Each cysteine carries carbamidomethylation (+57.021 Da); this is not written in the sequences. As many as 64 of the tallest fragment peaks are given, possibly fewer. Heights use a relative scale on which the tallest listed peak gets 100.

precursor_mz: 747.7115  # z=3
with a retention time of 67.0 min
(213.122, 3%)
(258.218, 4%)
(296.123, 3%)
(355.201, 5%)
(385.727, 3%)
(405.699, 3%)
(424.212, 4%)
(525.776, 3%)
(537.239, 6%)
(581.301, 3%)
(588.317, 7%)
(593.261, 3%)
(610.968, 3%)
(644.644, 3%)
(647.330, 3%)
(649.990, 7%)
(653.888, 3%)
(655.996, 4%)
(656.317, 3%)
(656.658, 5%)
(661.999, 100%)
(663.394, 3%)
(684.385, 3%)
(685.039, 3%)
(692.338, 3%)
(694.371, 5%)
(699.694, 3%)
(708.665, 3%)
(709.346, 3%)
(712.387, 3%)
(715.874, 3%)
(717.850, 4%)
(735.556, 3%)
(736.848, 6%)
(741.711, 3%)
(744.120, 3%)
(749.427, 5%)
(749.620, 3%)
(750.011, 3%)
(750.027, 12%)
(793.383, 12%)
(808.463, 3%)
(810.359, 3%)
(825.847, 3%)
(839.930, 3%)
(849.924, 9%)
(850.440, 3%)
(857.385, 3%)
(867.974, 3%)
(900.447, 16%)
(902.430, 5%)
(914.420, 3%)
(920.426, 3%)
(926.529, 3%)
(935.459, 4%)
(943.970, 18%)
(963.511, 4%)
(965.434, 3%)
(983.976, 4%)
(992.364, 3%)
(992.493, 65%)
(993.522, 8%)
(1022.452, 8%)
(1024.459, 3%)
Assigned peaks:
537.24,y4
965.43,y8
1022.45,y9
736.85,y13++
793.38,y14++
849.92,y15++
900.45,y16++
943.97,y17++
992.49,y18++
662.00,y18+++
699.69,y19+++
355.20,b4
935.46,y17-NH3++
983.98,y18-NH3++
424.21,b5-H2O
741.71,precursor-H2O+++
Peptide: SGLPSTLLAELHGNSNLETCK - 90%
Mods: only the fixed ones; Formula: C94H157N27O34S; Monoisotopic mass: 2240.1107 Da; Precursor error: +0.9 ppm; Explained intensity: 60%; Bonds covered: 10 of 20; Precursor neutral mass: 2240.113 Da; Order not fixed by the main ion series: S1-G2, A9-H12, N14-L17, E18-K21

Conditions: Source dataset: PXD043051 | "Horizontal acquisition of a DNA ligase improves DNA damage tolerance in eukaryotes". Sample species: Adineta vaga. The sample: material: whole animal soluble protein extract. Enzyme: trypsin. MS instrument: timsTOF Pro.